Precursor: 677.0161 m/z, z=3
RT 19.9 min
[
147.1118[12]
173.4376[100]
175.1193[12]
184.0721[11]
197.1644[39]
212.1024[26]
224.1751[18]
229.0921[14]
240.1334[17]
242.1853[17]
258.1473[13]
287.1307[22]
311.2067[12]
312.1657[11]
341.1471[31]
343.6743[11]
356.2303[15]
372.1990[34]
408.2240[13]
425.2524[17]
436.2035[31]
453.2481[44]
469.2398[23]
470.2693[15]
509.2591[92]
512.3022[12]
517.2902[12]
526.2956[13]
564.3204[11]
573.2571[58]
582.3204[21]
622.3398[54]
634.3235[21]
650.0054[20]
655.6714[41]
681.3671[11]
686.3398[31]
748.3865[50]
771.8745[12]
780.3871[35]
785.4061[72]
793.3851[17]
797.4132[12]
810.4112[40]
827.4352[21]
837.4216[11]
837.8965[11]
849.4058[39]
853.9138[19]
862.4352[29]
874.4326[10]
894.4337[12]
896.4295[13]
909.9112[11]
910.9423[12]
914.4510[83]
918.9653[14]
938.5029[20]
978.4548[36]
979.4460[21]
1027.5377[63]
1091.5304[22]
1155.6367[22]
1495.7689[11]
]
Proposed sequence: KINNPNEKLEYLHNM[+15.9949]R
Estimated confidence: firm
Elemental formula: C87H141N27O27S | Theoretical neutral mass: 2028.0211 Da | Mass error: +2.6 ppm | Source protein: Glycosyltransferase (CD630_02400, Q18CX6) | Residues: 583-598 | Species: Clostridioides difficile | Precursor neutral mass: 2028.026 Da | Order taken from the database: K1-I2, P5-N6, N14-M15
Assigned peaks:
- 175.1193: y1
- 436.2035: y3
- 573.2571: y4
- 287.1307: y4++
- 686.3398: y5
- 343.6743: y5++
- 849.4058: y6
- 978.4548: y7
- 1091.5304: y8
- 780.3871: y12++
- 837.4216: y13++
- 894.4337: y14++
- 242.1853: b2
- 356.2303: b3
- 470.2693: b4
- 681.3671: b6
- 810.4112: b7
- 938.5029: b8
- 526.2956: b9++
- 797.4132: b13++
- 372.1990: y3-CH4SO
- 509.2591: y4-CH4SO
- 622.3398: y5-CH4SO
- 785.4061: y6-CH4SO
- 914.4510: y7-CH4SO
- 1027.5377: y8-CH4SO
- 1495.7689: y12-CH4SO
- 748.3865: y12-CH4SO++
- 771.8745: y12-NH3++
- 862.4352: y14-CH4SO++
- 224.1751: b2-H2O
- 453.2481: b4-NH3
- 793.3851: b7-NH3
- 517.2902: b9-H2O++
- 918.9653: b15-H2O++
- 341.1471: internal PNE
- 469.2398: internal PNEK

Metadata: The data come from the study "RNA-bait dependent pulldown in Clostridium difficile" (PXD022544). Sample organism: Clostridioides difficile 630. Experimental condition: strain: 630; material: cell lysate; extract: RNA-bait pull-down eluate (streptavidin beads). Digested with trypsin. The peptide ions were fragmented by HCD; the mass spectrometer was Orbitrap Fusion.